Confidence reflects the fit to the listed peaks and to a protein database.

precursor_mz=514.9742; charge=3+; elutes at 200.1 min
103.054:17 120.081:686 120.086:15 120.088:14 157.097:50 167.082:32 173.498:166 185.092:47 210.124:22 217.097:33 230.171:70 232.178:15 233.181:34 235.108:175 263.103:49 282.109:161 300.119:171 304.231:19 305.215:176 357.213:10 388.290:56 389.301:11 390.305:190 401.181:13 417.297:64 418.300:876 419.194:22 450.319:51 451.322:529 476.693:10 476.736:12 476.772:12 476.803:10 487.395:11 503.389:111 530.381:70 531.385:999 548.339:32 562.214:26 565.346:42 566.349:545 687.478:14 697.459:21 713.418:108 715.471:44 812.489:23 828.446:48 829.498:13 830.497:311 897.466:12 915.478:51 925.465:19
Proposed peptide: (+304.21)-LLPSDFDK(+304.21) (confident, 99%)
PTMs: a TMTpro tag on the N-terminus and a TMTpro tag on K8
Formula: C59[13C]14H117N11[15N]4O20
Monoisotopic mass: 1541.8950 Da
Matched intensity: 87%
Bonds covered: 7 of 7
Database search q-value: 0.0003
Neutral mass: 1541.901 Da
Order not shown by the fragments: none
Peaks accounted for:
120.08 → imm(F)
157.10 → PS-CO internal
167.08 → PS-H2O internal
185.09 → PS internal
235.11 → DF-CO internal
263.10 → DF internal
282.11 → PSD-H2O internal
300.12 → PSD internal
305.22 → tag ion
357.21 → y3++
390.31 → a1
418.30 → b1
451.32 → y1
503.39 → a2
531.39 → b2
548.34 → y2-H2O
562.21 → PSDFD internal
566.35 → y2
687.48 → a4
697.46 → b4-H2O
713.42 → y3
715.47 → b4
812.49 → b5-H2O
828.45 → y4
830.50 → b5
897.47 → y5-H2O
915.48 → y5

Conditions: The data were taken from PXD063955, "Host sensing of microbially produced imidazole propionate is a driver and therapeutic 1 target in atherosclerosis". In terms of species, the sample is from Mus musculus. Enzymatic digestion was performed using trypsin. Acquisition: HCD on Orbitrap Fusion.